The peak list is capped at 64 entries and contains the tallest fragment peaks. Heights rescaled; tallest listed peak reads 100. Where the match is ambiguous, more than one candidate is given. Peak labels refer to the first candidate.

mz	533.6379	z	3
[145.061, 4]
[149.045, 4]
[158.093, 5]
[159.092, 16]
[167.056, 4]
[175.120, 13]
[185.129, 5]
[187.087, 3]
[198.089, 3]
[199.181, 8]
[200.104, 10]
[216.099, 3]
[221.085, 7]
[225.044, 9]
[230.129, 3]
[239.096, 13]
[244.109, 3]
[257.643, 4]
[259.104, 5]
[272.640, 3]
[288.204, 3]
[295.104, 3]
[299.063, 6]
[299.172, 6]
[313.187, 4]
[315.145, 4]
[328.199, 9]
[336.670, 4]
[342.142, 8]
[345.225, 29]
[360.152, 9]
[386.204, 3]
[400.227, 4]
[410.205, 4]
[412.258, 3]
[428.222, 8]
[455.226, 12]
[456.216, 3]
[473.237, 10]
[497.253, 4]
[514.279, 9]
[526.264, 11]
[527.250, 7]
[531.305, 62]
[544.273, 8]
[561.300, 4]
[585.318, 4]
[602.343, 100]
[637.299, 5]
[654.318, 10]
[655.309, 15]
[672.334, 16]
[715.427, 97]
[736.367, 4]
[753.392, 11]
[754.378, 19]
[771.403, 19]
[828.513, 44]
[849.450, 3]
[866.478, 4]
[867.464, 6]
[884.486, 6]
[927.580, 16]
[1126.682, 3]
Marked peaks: 175.120 is y1 | 288.204 is y2 | 345.225 is y3 | 531.305 is y4 | 602.343 is y5 | 715.427 is y6 | 828.513 is y7 | 927.580 is y8 | 1126.682 is y10 | 145.061 is b2 | 259.104 is b3 | 360.152 is b4 | 473.237 is b5 | 544.273 is b6 | 672.334 is b7 | 771.403 is b8 | 884.486 is b9 | 158.093 is y1-NH3 | 328.199 is y3-NH3 | 514.279 is y4-NH3 | 257.643 is y4-NH3 2+ | 585.318 is y5-NH3 | 342.142 is b4-H2O | 455.226 is b5-H2O | 526.264 is b6-H2O | 527.250 is b6-NH3 | 654.318 is b7-H2O | 655.309 is b7-NH3 | 753.392 is b8-H2O | 754.378 is b8-NH3 | 866.478 is b9-H2O | 867.464 is b9-NH3 | 185.129 is internal-LA | 198.089 is internal-NT-H2O | 200.104 is internal-AQ | 216.099 is internal-NT | 244.109 is internal-WG | 299.172 is internal-AQV | 313.187 is internal-LAQ | 315.145 is internal-AWG | 386.204 is internal-GNTL | 412.258 is internal-LAQV | 159.092 is imm. W
Leading candidate: SGNTLAQVLIAWGLR
Conf.: 0.99
Modifications: none
Elemental formula: C72H119N21O20
Intensity explained: 86%
Bond coverage: 13 of 14
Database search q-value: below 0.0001
Order not shown by the fragments: S1-G2

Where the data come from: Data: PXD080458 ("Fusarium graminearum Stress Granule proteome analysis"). Sample from Fusarium graminearum. Conditions of this sample: extract: stress granule-enriched fraction. The sample was digested using trypsin. The mass spectrometer used for acquisition was Q Exactive.